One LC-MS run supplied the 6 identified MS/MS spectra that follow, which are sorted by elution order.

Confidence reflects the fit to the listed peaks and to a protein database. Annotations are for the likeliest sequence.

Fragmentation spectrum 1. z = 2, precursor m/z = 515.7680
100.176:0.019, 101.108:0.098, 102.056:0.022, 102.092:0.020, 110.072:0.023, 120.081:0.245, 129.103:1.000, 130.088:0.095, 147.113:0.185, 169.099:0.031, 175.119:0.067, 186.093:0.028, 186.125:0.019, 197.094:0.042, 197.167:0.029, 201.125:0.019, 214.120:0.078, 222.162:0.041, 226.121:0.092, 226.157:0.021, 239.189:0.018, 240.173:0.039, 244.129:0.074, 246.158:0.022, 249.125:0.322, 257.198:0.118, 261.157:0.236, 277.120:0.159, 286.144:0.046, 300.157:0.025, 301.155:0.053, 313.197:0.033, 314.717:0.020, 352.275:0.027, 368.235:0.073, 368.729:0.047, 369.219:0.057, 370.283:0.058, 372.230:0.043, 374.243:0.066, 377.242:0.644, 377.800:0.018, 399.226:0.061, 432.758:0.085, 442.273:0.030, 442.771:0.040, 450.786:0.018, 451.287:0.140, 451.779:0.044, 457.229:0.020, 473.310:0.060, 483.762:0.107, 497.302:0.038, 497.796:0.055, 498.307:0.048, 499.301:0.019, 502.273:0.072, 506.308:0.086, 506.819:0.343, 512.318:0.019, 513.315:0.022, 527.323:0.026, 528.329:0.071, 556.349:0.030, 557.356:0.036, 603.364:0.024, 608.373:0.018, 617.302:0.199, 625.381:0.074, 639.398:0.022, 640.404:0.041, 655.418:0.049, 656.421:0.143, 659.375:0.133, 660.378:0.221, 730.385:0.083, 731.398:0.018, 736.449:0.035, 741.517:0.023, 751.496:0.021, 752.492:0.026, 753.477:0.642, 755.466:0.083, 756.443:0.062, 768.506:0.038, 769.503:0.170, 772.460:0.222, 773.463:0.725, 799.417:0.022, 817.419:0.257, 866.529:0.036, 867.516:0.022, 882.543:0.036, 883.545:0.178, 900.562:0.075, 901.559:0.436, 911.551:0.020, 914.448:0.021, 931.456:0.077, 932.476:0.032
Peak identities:
175.12	y1 +R
246.16	y2 +A
502.27	y4 +QQ
617.30	y5 +D
730.39	y6 +L
817.42	y7 +S
931.46	y8 +N
214.12	b2 +VN
301.16	b3 +S
799.42	y7-H2O
914.45	y8-NH3
457.23	y8-H2O^2+
197.09	b2-NH3
186.13	a2
Proposed peptides:
#1 VNSLDQQAR (probable)
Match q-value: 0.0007
Apparently also in the isolation window: KKLGEVLNK/2 at m/z 514.83, with y1 147.11, b2 257.20, y2 261.16, b3 370.28, y3 374.24, y4 473.31, b5 556.35, b6 655.42, y6 659.38, b7 768.51, y7 772.46, b8 882.54

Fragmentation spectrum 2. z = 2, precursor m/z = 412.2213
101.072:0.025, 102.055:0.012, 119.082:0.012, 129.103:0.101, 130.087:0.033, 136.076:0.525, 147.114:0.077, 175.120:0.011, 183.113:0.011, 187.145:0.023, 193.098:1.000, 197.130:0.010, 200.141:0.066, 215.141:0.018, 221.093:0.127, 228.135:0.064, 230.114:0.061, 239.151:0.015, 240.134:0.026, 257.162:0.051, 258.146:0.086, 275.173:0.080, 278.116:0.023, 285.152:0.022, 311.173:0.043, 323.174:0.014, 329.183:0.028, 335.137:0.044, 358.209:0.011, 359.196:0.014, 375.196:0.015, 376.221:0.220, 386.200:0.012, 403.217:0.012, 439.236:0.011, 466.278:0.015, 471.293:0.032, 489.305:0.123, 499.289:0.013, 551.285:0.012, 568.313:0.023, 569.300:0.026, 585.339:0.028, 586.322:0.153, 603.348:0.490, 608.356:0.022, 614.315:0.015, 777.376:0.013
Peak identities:
147.11	y1 +K
275.17	y2 +Q
376.22	y3 +T
489.31	y4 +L
603.35	y5 +N
221.09	b2 +GY
335.14	b3 +N
129.10	y1-H2O
130.09	y1-NH3
257.16	y2-H2O
258.15	y2-NH3
358.21	y3-H2O
359.20	y3-NH3
471.29	y4-H2O
585.34	y5-H2O
586.32	y5-NH3
375.20	y6-NH3^2+
193.10	a2
403.22	prec-H2O^2+
187.15	internal LT-CO
197.13	internal LT-H2O
200.14	internal NL-CO
215.14	internal LT
228.14	internal NL
230.11	internal TQ
278.12	internal YN
311.17	internal NLT-H2O
329.18	internal NLT
101.07	imm(Q)
136.08	imm(Y)
Proposed peptides:
#1 GYNLTQK (confident)
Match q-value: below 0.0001

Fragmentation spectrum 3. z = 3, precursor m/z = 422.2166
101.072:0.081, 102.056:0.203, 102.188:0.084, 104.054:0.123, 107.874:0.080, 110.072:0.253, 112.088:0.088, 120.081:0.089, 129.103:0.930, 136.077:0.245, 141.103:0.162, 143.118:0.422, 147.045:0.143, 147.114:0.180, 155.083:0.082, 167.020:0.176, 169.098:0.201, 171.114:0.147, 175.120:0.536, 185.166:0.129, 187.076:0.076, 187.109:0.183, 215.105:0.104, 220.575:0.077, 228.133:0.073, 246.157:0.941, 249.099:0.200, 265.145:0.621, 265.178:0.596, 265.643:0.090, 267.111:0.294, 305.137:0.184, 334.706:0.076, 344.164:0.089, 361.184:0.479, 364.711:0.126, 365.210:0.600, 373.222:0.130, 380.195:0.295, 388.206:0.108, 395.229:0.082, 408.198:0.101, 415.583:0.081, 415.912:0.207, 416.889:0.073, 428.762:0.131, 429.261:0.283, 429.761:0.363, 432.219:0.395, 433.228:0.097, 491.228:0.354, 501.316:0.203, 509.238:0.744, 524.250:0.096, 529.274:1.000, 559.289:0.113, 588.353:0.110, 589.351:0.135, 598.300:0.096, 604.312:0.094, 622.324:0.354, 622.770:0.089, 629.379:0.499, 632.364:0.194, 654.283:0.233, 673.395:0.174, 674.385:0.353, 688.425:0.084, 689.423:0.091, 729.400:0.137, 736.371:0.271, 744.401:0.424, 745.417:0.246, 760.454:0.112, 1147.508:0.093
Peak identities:
175.12	y1 +R
246.16	y2 +A
361.18	y3 +D
432.22	y4 +A
529.27	y5 +P
265.15	y5^2+
267.11	b2 +EH
380.20	b3 +L
509.24	b4 +E
622.32	b5 +I
736.37	b6 +N
344.16	y3-NH3
559.29	y10-H2O^2+
249.10	b2-H2O
491.23	b4-H2O
604.31	b5-H2O
102.06	a1
141.10	internal PA-CO
169.10	internal PA
110.07	imm(H)
112.09	imm(R-NH3)
Proposed peptides:
#1 EHLEINPADAR (confident)
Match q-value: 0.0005

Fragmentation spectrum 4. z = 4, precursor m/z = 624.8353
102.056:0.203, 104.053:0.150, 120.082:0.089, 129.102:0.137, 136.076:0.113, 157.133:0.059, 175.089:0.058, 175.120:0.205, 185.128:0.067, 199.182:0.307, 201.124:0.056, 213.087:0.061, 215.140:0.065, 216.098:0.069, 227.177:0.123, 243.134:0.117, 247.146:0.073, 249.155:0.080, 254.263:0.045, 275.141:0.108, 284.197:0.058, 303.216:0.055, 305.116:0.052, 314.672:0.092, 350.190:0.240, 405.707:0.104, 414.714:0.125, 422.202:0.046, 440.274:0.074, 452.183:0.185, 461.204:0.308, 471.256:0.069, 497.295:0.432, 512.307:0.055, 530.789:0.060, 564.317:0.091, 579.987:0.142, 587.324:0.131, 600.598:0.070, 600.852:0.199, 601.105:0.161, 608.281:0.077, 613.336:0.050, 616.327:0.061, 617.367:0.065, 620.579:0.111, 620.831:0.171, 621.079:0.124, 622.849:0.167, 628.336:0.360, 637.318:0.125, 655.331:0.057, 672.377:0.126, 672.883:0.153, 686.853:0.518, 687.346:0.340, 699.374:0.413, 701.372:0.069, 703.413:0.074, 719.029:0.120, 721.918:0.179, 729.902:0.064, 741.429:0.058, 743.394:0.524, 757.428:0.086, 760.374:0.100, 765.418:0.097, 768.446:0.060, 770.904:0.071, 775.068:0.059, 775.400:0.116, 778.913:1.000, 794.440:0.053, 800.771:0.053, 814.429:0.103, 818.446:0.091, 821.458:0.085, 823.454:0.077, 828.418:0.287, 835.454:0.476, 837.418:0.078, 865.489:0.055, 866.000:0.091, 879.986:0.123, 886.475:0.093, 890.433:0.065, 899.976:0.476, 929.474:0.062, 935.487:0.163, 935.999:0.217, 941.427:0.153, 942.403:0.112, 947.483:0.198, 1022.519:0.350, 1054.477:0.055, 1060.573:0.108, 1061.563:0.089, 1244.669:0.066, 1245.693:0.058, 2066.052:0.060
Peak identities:
175.12	y1 +R
303.22	y2 +K
703.41	y6
818.45	y7 +D
947.48	y8 +E
1060.57	y9 +L
530.79	y9^2+
587.32	y10^2+ +L
622.85	y11^2+ +A
672.38	y12^2+ +V
721.92	y13^2+ +V
929.47	y8-H2O
620.58	prec-NH3^4+
102.06	imm(E)
620.83	prec-NH3^4+ isotope
621.08	prec-NH3^4+ 2nd isotope
672.88	y12^2+ isotope
Proposed peptides:
#1 RQPSADNGDIVVALLEDEATVKR (probable)
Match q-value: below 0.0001

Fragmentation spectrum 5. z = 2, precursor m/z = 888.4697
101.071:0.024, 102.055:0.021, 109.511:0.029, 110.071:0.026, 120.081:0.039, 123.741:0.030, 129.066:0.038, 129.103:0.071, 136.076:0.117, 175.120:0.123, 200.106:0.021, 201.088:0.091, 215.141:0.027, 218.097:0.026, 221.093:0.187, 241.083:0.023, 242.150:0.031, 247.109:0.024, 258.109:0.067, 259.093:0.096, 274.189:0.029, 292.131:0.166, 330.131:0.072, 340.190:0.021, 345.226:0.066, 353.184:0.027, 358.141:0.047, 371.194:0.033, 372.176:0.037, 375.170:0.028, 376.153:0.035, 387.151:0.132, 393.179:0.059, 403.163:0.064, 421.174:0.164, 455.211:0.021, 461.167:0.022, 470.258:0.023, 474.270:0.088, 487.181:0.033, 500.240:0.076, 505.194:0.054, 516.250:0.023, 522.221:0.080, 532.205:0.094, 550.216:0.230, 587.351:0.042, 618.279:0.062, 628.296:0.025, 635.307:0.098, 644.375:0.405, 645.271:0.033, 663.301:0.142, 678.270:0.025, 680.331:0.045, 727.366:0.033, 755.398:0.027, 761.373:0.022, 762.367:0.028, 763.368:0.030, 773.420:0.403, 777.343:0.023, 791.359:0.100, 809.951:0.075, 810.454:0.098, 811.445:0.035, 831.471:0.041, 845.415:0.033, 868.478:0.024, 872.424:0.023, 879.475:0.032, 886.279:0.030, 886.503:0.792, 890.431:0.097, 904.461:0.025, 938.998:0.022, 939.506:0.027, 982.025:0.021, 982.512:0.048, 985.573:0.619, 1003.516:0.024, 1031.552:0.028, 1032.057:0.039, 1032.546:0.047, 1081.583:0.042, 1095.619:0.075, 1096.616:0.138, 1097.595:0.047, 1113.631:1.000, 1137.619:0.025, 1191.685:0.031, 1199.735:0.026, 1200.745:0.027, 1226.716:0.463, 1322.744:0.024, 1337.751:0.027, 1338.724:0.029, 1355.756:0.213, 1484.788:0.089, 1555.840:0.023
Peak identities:
175.12	y1 +R
274.19	y2 +V
345.23	y3 +A
474.27	y4 +E
587.35	y5 +L
644.38	y6 +G
773.42	y7 +E
886.50	y8 +L
985.57	y9 +V
1113.63	y10 +Q
1226.72	y11 +I
1355.76	y12 +E
1555.84	y14 +AE
221.09	b2 +YG
292.13	b3 +A
421.17	b4 +E
550.22	b5 +E
663.30	b6 +I
791.36	b7 +Q
890.43	b8 +V
1003.52	b9 +L
1095.62	y10-H2O
1337.75	y12-H2O
1338.72	y12-NH3
403.16	b4-H2O
532.21	b5-H2O
872.42	b8-H2O
393.18	a4
522.22	a5
635.31	a6
763.37	a7
129.07	internal GA
201.09	internal AE
241.08	internal EE-H2O
242.15	internal IQ
258.11	internal GAE
259.09	internal EE
330.13	internal AEE
353.18	internal EIQ-H2O
371.19	internal EIQ
372.18	internal EEI
387.15	internal GAEE
500.24	internal EEIQ
101.07	imm(Q)
102.06	imm(E)
136.08	imm(Y)
Proposed peptides:
#1 YGAEEIQVLEGLEAVR (confident)
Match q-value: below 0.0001

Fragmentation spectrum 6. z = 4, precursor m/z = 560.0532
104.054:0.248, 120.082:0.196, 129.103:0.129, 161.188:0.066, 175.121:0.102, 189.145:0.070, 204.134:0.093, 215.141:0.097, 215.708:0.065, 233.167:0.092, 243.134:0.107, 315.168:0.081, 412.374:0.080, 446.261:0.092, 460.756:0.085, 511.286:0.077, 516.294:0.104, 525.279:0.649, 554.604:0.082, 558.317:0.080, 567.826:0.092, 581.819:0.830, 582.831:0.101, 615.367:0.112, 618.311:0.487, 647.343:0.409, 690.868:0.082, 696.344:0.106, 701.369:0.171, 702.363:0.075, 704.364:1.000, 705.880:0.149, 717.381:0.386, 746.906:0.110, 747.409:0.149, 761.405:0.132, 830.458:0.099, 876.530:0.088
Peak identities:
204.13	y2 +GK
446.26	y4 +IE
618.31	y6 +GD
717.38	y7 +V
830.46	y8 +I
460.76	b8^2+
525.28	b9^2+ +E
581.82	b10^2+ +I
647.34	b11^2+ +M
704.36	b12^2+ +N
129.10	y1-H2O
315.17	y3-H2O
215.14	internal EI-CO
243.13	internal EI
104.05	imm(M)
Proposed peptides:
#1 RRPEPNVAEIMNIVGDIEGK (probable)
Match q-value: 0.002

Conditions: Species: Desulfofundulus sp. TPOSR. Experimental condition: strain: TPOSR (DSM 110707); genome: GCF_011393055.1; material: cells; treatment: lactate (20 mM) as electron donor; time: mid-exponential phase. The sample was digested using trypsin. Precursors were fragmented using HCD; instrument: Orbitrap Exploris 480.